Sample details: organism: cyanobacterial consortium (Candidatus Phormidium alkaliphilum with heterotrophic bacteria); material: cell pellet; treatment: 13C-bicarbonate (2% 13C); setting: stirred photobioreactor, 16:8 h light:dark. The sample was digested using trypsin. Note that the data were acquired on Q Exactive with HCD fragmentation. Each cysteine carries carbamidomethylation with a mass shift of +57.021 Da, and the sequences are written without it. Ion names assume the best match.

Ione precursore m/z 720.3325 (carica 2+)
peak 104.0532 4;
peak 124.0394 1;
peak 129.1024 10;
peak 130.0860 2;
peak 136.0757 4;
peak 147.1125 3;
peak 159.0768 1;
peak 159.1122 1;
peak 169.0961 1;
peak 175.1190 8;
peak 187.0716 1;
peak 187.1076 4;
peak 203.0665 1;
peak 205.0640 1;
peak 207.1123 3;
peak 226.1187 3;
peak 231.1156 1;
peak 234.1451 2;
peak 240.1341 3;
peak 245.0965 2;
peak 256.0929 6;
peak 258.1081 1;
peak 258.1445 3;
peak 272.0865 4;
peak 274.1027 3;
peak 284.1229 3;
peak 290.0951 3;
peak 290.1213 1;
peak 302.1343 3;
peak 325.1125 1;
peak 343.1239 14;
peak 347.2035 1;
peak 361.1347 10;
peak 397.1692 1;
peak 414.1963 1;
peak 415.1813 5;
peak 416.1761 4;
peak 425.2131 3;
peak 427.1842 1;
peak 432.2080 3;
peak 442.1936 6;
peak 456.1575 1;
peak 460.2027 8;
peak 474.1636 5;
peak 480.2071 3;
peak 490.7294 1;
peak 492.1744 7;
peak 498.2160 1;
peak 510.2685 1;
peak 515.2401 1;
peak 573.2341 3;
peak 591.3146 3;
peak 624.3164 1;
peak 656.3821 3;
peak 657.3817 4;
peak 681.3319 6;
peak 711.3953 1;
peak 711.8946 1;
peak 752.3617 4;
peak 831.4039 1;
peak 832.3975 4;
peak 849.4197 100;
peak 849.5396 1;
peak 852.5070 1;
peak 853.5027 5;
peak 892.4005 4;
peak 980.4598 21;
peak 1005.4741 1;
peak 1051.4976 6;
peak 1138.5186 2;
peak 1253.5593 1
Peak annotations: M immonium at 104.0532, Y immonium at 136.0757, int(SA) at 159.0768, a2 at 159.1122, b2-18 at 169.0961, y1 at 175.1190, b2 at 187.1076, int(SD) at 203.0665, int(PAG) at 226.1187, int(DSA-18) at 256.0929, int(DSA) at 274.1027, b3-18 at 284.1229, b3 at 302.1343, y3 at 347.2035, int(SDSA) at 361.1347, y8^2 at 425.2131, a5 at 432.2080, b5-18 at 442.1936, b5 at 460.2027, y9^2 at 490.7294, y4 at 510.2685, b6-18 at 573.2341, y5 at 624.3164, y6 at 681.3319, y7 at 752.3617, y8-18 at 831.4039, y8-17 at 832.3975, y8 at 849.4197, y9 at 980.4598, y10 at 1051.4976, y11 at 1138.5186, y12 at 1253.5593
Assignment: VSDSAMPAGNYATR (confidence 99%)
Formula: C59H94N18O22S; Calculated mass: 1438.6511 Da; Intensity explained: 67%; Bonds covered: 11 of 13; Precursor neutral mass: 1438.650 Da; Order not shown by the fragments: V1-S2, A12-T13